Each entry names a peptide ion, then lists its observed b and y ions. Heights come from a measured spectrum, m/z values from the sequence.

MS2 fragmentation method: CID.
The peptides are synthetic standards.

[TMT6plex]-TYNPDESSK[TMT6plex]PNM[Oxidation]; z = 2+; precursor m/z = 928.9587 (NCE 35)
331.22 5 b1+
377.15 7 y3+
494.28 11 b2+
608.32 36 b3+
625.30 2 y9++
682.32 2 y10++
705.38 5 b4+
734.41 5 y4+
740.89 100 b9++
789.41 3 b10++
820.40 56 b5+
821.44 37 y5+
846.44 48 b11++
908.47 14 y6+
949.45 16 b6+
1036.48 4 b7+
1037.51 24 y7+
1123.51 5 b8+
1152.54 1 y8+
1249.59 19 y9+
1363.64 3 y10+
1480.77 14 b9+
1526.70 3 y11+

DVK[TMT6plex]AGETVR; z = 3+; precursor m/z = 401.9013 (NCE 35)
175.12 8 y1+
188.12 3 y3++
215.10 25 b2+
274.19 4 y2+
281.15 2 y5++
286.68 40 b3++
316.67 20 y6++
322.20 46 b4++
350.71 19 b5++
375.24 26 y3+
415.23 17 b6++
465.76 4 b7++
495.30 100 y7++
504.28 25 y4+
515.29 4 b8++
544.83 3 y8++
561.30 76 y5+
572.36 41 b3+
632.34 38 y6+
643.40 1 b4+

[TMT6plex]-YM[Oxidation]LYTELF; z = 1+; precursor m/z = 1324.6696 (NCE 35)
393.23 1 b1+
540.27 5 b2+
653.35 6 b3+
816.42 18 b4+
917.46 15 b5+
1046.51 69 b6+
1159.59 100 b7+

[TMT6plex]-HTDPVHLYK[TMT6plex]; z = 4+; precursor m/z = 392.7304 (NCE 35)
184.12 4 b1++
188.64 1 y1++
234.64 4 b2++
270.17 7 y2++
292.16 57 b3++
296.86 3 y5+++
306.17 14 b6+++
326.72 11 y3++
329.21 15 y6+++
340.68 2 b4++
343.86 11 b7+++
367.23 17 b1+
376.28 52 y1+
395.24 3 y4++
398.22 1 b8+++
401.23 2 y8+++
444.78 6 y5++
458.75 32 b6++
468.28 1 b2+
493.31 100 y6++
515.29 7 b7++
539.34 41 y2+
550.82 7 y7++
583.30 7 b3+
601.34 3 y8++
652.42 6 y3+
779.42 7 b5+